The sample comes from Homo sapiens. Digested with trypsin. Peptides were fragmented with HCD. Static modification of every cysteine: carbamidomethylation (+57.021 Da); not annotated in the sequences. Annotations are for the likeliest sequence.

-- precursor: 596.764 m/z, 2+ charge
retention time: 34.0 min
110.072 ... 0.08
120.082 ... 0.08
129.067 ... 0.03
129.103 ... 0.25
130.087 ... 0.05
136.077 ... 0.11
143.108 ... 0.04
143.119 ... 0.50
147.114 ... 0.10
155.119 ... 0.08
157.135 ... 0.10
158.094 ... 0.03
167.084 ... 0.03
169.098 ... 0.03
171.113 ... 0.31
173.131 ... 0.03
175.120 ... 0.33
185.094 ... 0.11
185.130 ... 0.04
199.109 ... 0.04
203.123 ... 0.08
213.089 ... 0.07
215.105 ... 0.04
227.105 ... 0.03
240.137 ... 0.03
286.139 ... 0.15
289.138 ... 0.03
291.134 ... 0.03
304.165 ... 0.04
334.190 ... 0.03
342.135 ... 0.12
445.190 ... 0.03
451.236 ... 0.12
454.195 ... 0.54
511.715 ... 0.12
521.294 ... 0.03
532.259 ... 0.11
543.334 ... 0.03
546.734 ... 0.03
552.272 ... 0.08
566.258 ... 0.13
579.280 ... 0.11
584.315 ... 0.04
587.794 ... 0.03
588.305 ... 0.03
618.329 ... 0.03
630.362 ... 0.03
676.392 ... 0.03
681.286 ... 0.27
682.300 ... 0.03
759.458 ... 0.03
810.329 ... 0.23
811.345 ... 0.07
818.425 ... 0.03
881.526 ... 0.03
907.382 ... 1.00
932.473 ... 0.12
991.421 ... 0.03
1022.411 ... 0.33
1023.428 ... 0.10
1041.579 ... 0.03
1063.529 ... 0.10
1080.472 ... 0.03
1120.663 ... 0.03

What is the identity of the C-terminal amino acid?
Arginine [R].

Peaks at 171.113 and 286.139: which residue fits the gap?
With a residue mass of 115.027, aspartate (D) matches the gap of 115.026.

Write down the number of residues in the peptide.
It has 10 residues.

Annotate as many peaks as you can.
175.120: y1 +R, 304.165: y2 +Q[Deamidated], 451.236: y3 +F, 566.258: y4 +D, 681.286: y5 +D, 810.329: y6 +E, 907.382: y7 +P, 454.195: y7^2, 1022.411: y8 +D, 171.113: b2 +AV, 286.139: b3 +D, 158.094: y1-17, 445.190: y7-18^2, 143.119: a2, 185.094: internal DP-28, 199.109: internal PE-28, 213.089: internal DP, 215.105: internal VD, 227.105: internal PE, 120.082: immonium F

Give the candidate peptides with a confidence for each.
1. AVDPEDDFQ[Deamidated]R (99%)

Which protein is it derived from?
Probable rRNA-processing protein EBP2 (EBNA1BP2, Q99848), residues 95 to 104.